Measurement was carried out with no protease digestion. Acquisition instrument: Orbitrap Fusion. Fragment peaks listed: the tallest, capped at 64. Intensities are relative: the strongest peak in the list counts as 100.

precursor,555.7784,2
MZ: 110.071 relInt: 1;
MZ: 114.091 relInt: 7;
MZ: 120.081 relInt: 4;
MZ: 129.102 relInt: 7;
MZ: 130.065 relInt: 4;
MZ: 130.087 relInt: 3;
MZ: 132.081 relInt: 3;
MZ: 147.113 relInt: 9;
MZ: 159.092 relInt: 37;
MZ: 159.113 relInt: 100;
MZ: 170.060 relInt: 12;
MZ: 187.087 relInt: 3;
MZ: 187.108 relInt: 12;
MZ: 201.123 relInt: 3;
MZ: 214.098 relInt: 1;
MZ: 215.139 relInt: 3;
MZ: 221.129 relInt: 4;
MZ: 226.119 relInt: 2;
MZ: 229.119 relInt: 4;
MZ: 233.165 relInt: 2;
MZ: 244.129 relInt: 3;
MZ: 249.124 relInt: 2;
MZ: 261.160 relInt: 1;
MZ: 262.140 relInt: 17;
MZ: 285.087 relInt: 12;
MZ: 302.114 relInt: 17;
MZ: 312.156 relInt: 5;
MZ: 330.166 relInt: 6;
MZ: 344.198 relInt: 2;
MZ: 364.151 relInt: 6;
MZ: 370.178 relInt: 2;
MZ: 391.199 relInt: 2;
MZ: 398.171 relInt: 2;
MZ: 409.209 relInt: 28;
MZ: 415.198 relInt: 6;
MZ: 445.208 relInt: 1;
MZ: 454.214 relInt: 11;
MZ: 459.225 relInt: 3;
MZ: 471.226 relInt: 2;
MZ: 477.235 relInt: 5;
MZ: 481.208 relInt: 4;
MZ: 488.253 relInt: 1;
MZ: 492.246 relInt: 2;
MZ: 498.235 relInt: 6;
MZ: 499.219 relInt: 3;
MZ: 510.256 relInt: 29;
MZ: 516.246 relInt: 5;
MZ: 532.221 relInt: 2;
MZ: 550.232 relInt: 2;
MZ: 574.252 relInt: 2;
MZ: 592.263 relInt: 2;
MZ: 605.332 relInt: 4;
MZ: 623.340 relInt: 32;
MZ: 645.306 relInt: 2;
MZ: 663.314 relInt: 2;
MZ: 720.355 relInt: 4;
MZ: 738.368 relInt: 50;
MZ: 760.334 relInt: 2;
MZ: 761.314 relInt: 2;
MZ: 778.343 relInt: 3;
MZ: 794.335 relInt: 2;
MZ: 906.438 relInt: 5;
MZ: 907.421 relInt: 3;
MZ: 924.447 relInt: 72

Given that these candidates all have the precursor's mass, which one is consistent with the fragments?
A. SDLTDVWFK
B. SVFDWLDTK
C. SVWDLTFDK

Result: C, SVWDLTFDK.

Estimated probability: 0.99
Matched peaks:
* 147.113 = y1 +K
* 262.140 = y2 +D
* 409.209 = y3 +F
* 510.256 = y4 +T
* 623.340 = y5 +L
* 738.368 = y6 +D
* 924.447 = y7 +W
* 187.108 = b2 +SV
* 129.102 = y1-H2O
* 130.087 = y1-NH3
* 244.129 = y2-H2O
* 391.199 = y3-H2O
* 492.246 = y4-H2O
* 605.332 = y5-H2O
* 720.355 = y6-H2O
* 906.438 = y7-H2O
* 907.421 = y7-NH3
* 454.214 = y7-NH3++
* 159.113 = a2
* 201.123 = internal DL-CO
* 215.139 = internal LT
* 221.129 = internal TF-CO
* 229.119 = internal DL
* 249.124 = internal TF
* 302.114 = internal WD
* 312.156 = internal DLT-H2O
* 330.166 = internal DLT
* 364.151 = internal TFD
* 415.198 = internal WDL
* 477.235 = internal DLTF
* 516.246 = internal WDLT
* 120.081 = immonium F
* 159.092 = immonium W